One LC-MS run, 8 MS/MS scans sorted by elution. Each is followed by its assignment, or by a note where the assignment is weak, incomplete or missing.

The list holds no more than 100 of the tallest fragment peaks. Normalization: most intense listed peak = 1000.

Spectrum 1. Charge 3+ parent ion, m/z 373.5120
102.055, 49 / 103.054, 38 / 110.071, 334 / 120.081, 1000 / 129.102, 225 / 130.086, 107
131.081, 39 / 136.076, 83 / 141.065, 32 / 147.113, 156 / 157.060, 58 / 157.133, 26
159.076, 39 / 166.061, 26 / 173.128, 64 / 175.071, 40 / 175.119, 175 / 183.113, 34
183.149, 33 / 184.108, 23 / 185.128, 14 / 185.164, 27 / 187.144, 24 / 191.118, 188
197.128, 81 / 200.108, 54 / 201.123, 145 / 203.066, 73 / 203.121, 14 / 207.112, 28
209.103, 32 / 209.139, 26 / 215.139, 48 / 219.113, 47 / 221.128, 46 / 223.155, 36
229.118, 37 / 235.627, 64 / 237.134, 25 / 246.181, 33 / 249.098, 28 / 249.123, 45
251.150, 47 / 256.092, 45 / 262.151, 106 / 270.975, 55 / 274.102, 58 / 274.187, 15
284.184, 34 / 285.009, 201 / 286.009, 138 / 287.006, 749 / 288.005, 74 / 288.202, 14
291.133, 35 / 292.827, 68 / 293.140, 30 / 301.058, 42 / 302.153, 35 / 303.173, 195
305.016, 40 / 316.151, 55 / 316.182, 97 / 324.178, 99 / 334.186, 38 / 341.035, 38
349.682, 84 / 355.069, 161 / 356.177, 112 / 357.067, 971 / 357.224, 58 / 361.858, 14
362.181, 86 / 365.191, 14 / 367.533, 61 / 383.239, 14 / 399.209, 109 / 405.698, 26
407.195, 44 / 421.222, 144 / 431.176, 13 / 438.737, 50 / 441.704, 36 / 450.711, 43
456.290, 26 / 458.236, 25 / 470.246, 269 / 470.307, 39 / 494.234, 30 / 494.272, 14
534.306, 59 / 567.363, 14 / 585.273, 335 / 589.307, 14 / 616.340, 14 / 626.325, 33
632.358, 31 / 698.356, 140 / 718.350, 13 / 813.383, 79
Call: FASDLDAHSR, confident, 99%
Chemical formula: C47H71N15O17
Assigned peaks:
- 110.071: immonium H
- 120.081: immonium F
- 175.119: y1
- 191.118: a2
- 200.108: y3++
- 219.113: b2
- 235.627: y4++
- 256.092: int. ASD-H2O
- 262.151: y2
- 274.102: int. ASD
- 293.140: y5++
- 316.151: int. SDL
- 349.682: y6++
- 399.209: y3
- 407.195: y7++
- 431.176: int. SDLD
- 441.704: y8-H2O++
- 450.711: y8++
- 470.246: y4
- 585.273: y5
- 698.356: y6
- 813.383: y7

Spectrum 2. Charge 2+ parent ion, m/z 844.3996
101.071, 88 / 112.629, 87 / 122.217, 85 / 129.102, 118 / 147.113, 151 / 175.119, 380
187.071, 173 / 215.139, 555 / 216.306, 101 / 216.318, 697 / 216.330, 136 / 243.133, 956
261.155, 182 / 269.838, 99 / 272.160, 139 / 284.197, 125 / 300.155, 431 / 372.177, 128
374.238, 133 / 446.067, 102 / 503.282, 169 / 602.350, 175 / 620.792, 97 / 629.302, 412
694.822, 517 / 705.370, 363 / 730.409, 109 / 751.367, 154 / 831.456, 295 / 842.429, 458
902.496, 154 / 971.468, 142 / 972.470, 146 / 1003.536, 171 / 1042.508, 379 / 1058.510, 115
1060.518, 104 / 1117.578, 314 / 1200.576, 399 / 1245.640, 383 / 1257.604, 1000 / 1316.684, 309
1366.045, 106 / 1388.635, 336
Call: GEIMGGTAEHNAMITR, fairly confident, 85%
Chemical formula: C68H114N22O24S2
Assigned peaks:
- 175.119: y1
- 187.071: b2
- 215.139: int. IT
- 243.133: int. EI
- 272.160: a3
- 300.155: b3
- 620.792: y12-NH3++
- 629.302: y12++
- 694.822: y13++
- 705.370: y6
- 751.367: y14++
- 842.429: y7
- 971.468: y8
- 972.470: y8 isotope
- 1042.508: y9
- 1200.576: y11
- 1257.604: y12
- 1388.635: y13

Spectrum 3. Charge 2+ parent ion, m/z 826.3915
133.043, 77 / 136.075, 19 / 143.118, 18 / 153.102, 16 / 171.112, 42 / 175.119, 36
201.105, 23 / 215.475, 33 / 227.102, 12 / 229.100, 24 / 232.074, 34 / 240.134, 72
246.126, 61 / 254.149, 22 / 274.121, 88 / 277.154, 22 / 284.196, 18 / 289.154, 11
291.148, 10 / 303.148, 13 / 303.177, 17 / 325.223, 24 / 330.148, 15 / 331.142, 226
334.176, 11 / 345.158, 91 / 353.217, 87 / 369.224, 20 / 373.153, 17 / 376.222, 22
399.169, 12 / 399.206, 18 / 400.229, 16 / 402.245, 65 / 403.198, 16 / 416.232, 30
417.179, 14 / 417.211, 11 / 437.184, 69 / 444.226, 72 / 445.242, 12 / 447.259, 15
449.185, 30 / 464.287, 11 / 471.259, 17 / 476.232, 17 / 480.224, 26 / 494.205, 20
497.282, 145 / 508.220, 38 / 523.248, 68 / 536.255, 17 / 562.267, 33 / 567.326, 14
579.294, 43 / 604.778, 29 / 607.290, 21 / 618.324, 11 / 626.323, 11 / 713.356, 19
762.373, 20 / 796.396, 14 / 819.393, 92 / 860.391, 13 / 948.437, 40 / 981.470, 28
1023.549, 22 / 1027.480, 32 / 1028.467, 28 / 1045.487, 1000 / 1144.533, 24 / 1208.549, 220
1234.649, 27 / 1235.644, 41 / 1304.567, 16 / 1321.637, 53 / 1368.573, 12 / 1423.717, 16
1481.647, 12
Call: no reliable match

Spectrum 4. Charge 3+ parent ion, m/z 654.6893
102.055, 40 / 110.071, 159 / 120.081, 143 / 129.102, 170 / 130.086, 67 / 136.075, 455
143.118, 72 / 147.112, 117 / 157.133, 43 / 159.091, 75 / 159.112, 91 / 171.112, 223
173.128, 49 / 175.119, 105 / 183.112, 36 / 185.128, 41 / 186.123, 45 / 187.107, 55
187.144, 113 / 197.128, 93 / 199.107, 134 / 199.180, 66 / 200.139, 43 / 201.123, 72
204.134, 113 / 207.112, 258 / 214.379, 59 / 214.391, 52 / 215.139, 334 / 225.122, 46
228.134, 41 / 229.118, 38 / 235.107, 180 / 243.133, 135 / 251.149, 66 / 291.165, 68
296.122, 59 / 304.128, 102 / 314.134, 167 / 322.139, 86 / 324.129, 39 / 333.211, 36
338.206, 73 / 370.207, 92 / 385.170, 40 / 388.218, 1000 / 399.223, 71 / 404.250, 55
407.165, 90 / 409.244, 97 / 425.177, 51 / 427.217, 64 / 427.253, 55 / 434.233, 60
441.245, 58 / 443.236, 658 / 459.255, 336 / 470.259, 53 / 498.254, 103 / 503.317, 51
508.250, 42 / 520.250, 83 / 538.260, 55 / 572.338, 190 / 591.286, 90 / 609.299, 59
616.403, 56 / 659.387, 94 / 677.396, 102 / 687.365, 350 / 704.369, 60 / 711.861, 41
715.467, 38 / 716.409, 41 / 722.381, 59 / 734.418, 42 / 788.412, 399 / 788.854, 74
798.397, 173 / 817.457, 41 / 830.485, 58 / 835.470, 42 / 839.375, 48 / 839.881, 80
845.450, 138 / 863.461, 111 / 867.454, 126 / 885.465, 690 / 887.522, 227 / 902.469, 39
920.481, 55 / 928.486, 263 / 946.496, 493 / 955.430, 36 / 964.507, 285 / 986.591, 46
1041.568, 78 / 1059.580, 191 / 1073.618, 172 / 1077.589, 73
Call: no peptide assigned

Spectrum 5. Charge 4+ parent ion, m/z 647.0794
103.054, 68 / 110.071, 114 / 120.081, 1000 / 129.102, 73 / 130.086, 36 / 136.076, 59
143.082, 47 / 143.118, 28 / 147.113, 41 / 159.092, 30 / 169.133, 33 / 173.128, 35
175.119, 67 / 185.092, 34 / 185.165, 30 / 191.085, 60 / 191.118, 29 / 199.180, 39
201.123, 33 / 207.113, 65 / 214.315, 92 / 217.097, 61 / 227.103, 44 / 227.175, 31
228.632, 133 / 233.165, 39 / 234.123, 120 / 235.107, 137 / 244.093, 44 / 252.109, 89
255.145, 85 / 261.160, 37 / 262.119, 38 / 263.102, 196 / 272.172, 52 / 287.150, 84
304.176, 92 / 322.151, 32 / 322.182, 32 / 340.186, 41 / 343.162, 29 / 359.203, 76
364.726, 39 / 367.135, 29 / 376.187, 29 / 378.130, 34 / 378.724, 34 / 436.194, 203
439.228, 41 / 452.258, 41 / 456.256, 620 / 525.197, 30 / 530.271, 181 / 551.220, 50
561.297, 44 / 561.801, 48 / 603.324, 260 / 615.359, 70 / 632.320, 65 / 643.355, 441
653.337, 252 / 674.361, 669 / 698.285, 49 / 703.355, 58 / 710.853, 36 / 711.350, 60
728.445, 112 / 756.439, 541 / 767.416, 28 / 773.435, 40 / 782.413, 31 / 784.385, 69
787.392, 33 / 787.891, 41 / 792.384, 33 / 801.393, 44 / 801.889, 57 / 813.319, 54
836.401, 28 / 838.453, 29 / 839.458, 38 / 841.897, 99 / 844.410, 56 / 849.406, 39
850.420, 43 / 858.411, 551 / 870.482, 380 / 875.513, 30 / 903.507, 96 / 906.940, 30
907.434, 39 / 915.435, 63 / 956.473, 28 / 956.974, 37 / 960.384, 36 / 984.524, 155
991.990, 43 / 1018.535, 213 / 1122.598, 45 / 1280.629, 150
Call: FRPELLFDFDP(ox)AHNPVAFPSPR, leaning, 70% or FRPELLFDFDPAH(ox)NPVAFPSPR, doubtful, 5%
Localization is not certain.
Assigned peaks under the best match:
- 110.071: immonium H
- 120.081: immonium F
- 175.119: y1
- 185.092: int. P(ox)A
- 199.180: int. LL-CO
- 227.103: int. PE
- 227.175: int. LL
- 228.632: y4++
- 233.165: int. LF-CO
- 235.107: int. FD-CO
- 252.109: int. HN
- 255.145: y2-NH3
- 261.160: int. LF
- 263.102: int. FD
- 272.172: y2
- 287.150: b2-NH3
- 304.176: b2
- 322.151: int. P(ox)AH
- 322.182: b5++
- 340.186: int. PEL
- 359.203: y3
- 376.187: int. LFD
- 378.130: int. DFD
- 378.724: b6++
- 436.194: int. P(ox)AHN
- 439.228: y4-NH3
- 452.258: b7++
- 456.256: y4
- 525.197: int. FDFD
- 530.271: b4
- 561.297: y10++
- 561.801: y10++ isotope
- 603.324: y5
- 615.359: a5
- 643.355: b5
- 653.337: y12++
- 674.361: y6
- 710.853: y13++
- 711.350: y13++ isotope
- 728.445: a6
- 756.439: b6
- 773.435: y7
- 784.385: y14++
- 792.384: b13-H2O++
- 801.393: b13++
- 801.889: b13++ isotope
- 841.897: y15++
- 849.406: b14-H2O++
- 858.411: b14++
- 870.482: y8
- 875.513: a7
- 903.507: b7
- 906.940: b15++
- 907.434: b15++ isotope
- 915.435: y16++
- 956.473: b16++
- 956.974: b16++ isotope
- 984.524: y9
- 991.990: b17++
- 1018.535: b8
- 1280.629: b10

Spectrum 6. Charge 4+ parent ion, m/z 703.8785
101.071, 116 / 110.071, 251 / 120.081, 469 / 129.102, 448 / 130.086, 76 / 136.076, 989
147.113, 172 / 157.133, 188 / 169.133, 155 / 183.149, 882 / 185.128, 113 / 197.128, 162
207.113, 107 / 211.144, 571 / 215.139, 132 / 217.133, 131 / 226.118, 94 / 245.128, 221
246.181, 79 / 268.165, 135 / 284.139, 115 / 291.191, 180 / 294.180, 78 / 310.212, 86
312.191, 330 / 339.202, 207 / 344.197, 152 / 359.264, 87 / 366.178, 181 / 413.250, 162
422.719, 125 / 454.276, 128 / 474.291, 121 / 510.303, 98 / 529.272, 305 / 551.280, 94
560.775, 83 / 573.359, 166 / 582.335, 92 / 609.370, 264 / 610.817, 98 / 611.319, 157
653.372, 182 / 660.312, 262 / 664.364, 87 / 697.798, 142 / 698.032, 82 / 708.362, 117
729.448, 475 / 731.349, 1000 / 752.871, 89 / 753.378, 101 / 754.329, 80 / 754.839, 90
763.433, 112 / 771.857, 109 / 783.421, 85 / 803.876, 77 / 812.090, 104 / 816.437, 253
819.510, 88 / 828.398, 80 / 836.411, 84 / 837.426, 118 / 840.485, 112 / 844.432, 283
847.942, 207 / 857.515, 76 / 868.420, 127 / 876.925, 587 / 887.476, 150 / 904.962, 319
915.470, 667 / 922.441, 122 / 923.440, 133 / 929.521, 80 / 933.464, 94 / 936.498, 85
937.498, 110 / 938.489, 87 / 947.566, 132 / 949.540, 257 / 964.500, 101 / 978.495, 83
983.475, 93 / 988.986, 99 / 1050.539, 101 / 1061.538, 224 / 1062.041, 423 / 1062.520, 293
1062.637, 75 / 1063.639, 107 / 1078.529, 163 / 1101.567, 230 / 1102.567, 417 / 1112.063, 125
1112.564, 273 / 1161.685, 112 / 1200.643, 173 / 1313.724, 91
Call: LKGNPVPIQLPIGAEENFQGVVDLVK plus a calcium ion in place of two protons (+37.947 Da), site not determined, fairly confident, 90%
Assigned peaks:
- 101.071: immonium Q
- 120.081: immonium F
- 129.102: y1-H2O
- 130.086: y1-NH3
- 147.113: y1
- 246.181: y2
- 268.165: int. PIG
- 294.180: int. PVP
- 310.212: int. VPI
- 339.202: int. PIQ
- 359.264: y3
- 413.250: b4
- 474.291: y4
- 510.303: b5
- 573.359: y5
- 609.370: b6
- 729.448: y7
- 771.857: y14++
- 783.421: b15++
- 819.510: b8
- 828.398: y15++
- 840.485: y8-NH3
- 847.942: b16++
- 857.515: y8
- 868.420: y16-NH3++
- 876.925: y16++
- 904.962: b17++
- 933.464: y17++
- 947.566: b9
- 978.495: b18++
- 988.986: y18-NH3++
- 1062.041: b20-H2O++
- 1062.520: b20-NH3++
- 1102.567: y20++
- 1112.063: b21-NH3++
- 1112.564: b21-NH3++ isotope

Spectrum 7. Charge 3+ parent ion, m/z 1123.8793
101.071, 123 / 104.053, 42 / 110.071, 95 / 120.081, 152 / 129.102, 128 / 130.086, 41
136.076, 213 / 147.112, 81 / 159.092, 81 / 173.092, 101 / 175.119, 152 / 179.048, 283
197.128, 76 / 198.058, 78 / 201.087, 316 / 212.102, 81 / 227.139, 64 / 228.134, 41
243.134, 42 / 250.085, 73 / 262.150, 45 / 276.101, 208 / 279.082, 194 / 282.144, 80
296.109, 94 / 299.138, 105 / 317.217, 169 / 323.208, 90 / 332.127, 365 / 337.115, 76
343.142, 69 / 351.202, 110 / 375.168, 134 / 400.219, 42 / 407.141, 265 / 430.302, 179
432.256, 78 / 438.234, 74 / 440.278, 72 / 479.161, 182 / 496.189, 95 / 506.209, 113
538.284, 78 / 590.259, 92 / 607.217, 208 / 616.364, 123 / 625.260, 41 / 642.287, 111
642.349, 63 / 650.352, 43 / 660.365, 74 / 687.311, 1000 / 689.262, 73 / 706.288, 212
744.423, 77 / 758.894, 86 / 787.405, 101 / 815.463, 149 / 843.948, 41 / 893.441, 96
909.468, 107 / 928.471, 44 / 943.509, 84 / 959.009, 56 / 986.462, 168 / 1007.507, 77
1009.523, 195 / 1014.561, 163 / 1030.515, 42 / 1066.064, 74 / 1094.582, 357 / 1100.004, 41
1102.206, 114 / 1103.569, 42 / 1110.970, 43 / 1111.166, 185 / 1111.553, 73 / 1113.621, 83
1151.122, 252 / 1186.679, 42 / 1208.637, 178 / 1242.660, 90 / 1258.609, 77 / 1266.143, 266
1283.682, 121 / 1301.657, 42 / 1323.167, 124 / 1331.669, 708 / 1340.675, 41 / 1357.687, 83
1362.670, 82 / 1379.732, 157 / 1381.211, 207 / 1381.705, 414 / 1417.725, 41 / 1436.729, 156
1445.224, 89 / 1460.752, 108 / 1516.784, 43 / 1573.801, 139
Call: AEMM(ox)QVMDDIGLTVMLGHHEVAQAQGEIGIK picked at isotope +2, confident, 98%
Chemical formula: C142H235N39O47S4
Assigned peaks:
- 101.071: immonium Q
- 104.053: immonium M
- 110.071: immonium H
- 129.102: y1-H2O
- 130.086: y1-NH3
- 147.112: y1
- 173.092: a2
- 201.087: b2
- 228.134: int. QV
- 243.134: int. EI
- 276.101: int. M(ox)Q
- 279.082: int. MM(ox)
- 317.217: y3
- 332.127: b3
- 375.168: int. M(ox)QV
- 407.141: int. MM(ox)Q
- 430.302: y4
- 479.161: b4
- 506.209: int. MM(ox)QV
- 607.217: b5
- 616.364: y6
- 642.287: b6-CH4SO
- 689.262: b6-NH3
- 706.288: b6
- 744.423: y7
- 758.894: y14++
- 787.405: y15++
- 815.463: y8
- 843.948: y16++
- 909.468: y17++
- 943.509: y9
- 959.009: y18++
- 1009.523: y19++
- 1014.561: y10
- 1066.064: y20++
- 1094.582: y21++
- 1113.621: y11
- 1151.122: y22++
- 1208.637: y23++
- 1242.660: y12
- 1266.143: y24++
- 1323.167: y25-NH3++
- 1331.669: y25++
- 1379.732: y13
- 1381.211: y26++
- 1381.705: y26++ isotope
- 1436.729: y27-NH3++
- 1445.224: y27++
- 1516.784: y14
- 1573.801: y15

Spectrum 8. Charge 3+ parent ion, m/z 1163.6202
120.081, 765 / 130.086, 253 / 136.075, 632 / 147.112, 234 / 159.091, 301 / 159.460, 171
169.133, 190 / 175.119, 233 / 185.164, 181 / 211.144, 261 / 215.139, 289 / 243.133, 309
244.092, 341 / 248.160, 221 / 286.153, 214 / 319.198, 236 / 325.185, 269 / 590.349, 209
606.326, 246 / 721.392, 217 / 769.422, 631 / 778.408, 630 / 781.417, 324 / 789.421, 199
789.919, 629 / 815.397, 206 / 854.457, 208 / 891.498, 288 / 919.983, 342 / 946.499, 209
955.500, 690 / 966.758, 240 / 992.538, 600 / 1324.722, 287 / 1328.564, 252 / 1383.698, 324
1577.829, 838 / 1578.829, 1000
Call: LPGRDELLGM(ox)LLNVWNAPVQNFTIGMSALATK picked at isotope +3, leaning, 70% or LPGRDELLGM(ox)LLNVWN(deam)APVQNFTIGMSALATK picked at isotope +2, doubtful, 20%
The extra dalton could be deamidation or an isotope peak.
Assigned peaks under the best match:
- 120.081: immonium F
- 130.086: y1-NH3
- 147.112: y1
- 159.091: immonium W
- 211.144: b2
- 215.139: int. TI
- 243.133: int. EL
- 248.160: y2
- 286.153: int. VW
- 319.198: y3
- 325.185: int. PVQ
- 590.349: y6
- 606.326: b11++
- 721.392: y7
- 769.422: b14++
- 778.408: y8
- 781.417: b7
- 789.421: y15++
- 789.919: y15++ isotope
- 891.498: y9
- 946.499: b17-NH3++
- 992.538: y10
- 1324.722: b12
- 1577.829: y15
- 1578.829: y15 isotope

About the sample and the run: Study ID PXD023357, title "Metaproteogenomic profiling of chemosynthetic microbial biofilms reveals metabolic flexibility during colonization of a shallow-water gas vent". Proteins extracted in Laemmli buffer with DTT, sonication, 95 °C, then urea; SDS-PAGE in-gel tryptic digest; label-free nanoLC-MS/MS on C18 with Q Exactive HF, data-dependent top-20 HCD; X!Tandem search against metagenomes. Sample conditions: organism: microbial mat metagenome (Epsilon- and Gammaproteobacteria); material: filamentous microbial biofilm; setting: shallow-water marine gas vent, about 3 m depth; extract: total protein, Laemmli buffer and urea, in-gel trypsin digest; method: label-free nanoLC-MS/MS, C18, Q Exactive HF, data-dependent acquisition. The digest was prepared with trypsin.